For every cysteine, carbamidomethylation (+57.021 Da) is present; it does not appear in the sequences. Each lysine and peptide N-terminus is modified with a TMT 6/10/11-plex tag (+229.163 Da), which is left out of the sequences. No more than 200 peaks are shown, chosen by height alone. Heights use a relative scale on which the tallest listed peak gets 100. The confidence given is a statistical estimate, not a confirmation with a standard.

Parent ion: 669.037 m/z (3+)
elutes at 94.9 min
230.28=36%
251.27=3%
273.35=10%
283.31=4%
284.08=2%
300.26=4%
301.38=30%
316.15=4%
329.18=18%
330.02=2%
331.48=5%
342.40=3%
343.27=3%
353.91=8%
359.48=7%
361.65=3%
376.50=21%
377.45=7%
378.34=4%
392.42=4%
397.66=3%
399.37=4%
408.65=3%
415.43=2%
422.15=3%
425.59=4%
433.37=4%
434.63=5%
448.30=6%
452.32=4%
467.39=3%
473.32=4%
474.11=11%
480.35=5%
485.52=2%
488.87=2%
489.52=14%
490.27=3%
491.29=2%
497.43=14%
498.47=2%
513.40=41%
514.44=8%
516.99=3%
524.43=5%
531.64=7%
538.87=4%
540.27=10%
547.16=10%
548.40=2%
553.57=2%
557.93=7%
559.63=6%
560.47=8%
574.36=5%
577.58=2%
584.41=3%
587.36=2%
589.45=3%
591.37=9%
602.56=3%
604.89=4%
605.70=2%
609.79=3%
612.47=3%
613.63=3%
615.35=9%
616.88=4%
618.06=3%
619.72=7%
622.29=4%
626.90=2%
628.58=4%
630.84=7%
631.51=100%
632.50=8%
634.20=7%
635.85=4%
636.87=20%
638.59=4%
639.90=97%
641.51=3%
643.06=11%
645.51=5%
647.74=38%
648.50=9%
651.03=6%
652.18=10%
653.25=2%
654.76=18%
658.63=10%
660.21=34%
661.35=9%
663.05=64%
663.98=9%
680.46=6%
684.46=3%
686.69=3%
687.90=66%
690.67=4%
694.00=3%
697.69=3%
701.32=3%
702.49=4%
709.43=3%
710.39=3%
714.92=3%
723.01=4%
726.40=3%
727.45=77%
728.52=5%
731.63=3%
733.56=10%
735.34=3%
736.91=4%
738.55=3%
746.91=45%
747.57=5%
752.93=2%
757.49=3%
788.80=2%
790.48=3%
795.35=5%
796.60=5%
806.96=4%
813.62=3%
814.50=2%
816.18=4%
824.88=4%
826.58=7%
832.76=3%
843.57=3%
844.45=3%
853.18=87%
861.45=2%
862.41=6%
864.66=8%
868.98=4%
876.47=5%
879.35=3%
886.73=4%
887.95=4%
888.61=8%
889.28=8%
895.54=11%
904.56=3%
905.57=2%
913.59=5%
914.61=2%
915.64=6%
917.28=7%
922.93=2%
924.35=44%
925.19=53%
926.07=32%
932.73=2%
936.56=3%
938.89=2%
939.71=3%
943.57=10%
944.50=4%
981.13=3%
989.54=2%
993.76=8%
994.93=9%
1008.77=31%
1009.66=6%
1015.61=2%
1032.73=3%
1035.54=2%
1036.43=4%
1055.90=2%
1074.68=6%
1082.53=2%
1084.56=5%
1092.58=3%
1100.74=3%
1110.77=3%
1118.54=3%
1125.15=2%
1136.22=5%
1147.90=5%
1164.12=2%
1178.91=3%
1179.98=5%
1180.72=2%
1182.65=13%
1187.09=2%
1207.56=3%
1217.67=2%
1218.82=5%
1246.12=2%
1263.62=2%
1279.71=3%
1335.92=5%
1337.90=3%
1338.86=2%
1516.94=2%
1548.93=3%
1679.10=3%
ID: APDVDVSVAGPDAALK, carrying a sodium ion in place of a proton (+21.982 Da) at an undetermined site, fairly confident, 90%
Species: Mus musculus
Measured neutral mass: 2004.089 Da
Peak assignments: y1+ (376.50); y2+ (489.52); y3+ (560.47); y4+ (631.51); y8+ (993.76); y8++ (497.43); y9++ (547.16); y11++ (639.90); y13++ (746.91); y15++ (853.18); b1+ (301.38); b3+ (513.40); b4+ (612.47); b5+ (727.45); b6+ (826.58); b7+ (913.59); b12++ (687.90); b14+ (1516.94); b7-H2O+ (895.54); a1+ (273.35); precursor-H2O+++ (663.05); y1+ M+1 (377.45); b3+ M+1 (514.44); y4+ M+1 (632.50); b5+ M+1 (728.52); b7+ M+1 (914.61)

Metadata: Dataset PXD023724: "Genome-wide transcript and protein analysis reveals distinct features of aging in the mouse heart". Taxonomy: Mus musculus. The sample: strain: Diversity Outbred; material: heart; mixed in run: 10 mice of ages 6, 12 and 18 months, both sexes. The peptides result from digestion with trypsin. Spectra from Orbitrap Fusion, fragmentation method CID. Fragment tolerance: 0.5 m/z.